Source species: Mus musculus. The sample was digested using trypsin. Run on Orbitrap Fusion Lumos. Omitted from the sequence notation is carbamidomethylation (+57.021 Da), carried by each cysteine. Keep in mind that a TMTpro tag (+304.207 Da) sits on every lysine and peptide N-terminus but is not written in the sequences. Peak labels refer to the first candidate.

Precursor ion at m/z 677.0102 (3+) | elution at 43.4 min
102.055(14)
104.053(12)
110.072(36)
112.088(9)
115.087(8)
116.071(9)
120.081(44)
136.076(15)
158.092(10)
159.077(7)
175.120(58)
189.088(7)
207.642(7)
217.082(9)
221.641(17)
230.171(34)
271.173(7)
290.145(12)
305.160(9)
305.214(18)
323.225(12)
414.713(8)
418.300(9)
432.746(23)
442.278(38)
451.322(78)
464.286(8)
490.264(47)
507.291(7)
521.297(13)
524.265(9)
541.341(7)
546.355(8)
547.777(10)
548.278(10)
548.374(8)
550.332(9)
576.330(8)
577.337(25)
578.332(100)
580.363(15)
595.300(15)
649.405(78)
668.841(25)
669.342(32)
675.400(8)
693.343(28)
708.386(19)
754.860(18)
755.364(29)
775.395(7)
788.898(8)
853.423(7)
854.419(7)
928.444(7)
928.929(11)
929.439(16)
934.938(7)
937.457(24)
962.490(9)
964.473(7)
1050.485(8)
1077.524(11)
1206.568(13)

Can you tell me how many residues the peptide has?
It contains 15 residues.

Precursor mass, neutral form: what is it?
The value is 2028.009 Da, the product of (m/z − 1.00728) and 3.

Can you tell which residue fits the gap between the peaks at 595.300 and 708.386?
The step is 113.086; leucine or isoleucine (L/I) has residue mass 113.084 and matches it.

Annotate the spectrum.
175.120: y1 | 490.264: y8(2+) | 120.081: F immonium | 669.342: y11(2+) 13C | 755.364: y13(2+) 13C | 693.343: b4 | 668.841: y11(2+) | 432.746: y7(2+) | 708.386: y6 | 305.214: whole tag | 754.860: y13(2+) | 595.300: y5 | 102.055: E immonium | 1206.568: y10-NH3 | 521.297: b2 | 104.053: M immonium | 1077.524: y9-NH3 | 548.278: y9(2+) 13C | 547.777: y9(2+) | 158.092: y1-NH3 | 112.088: R-NH3 immonium | 305.160: y2-NH3 | 524.265: y4 | 962.490: y8-NH3 | 1050.485: b7 | 788.898: b12(2+) | 854.419: b13(2+)

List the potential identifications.
TDGDIEDDRLAAMFR
Confidence in the match: 99%
Lower-ranked matches: nothing close

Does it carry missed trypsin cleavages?
Cleavage was missed after R9, for a total of 1.

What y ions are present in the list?
y1, y4, y5, y6, y7, y8, y9, y11 and y13.

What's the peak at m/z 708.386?
The ion observed at m/z 708.386 is y6. It represents the last 6 residues (LAAMFR), charge 1+.

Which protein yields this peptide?
Acetyl-CoA carboxylase 1 (Acaca, Q5SWU9), residues 1294 to 1308.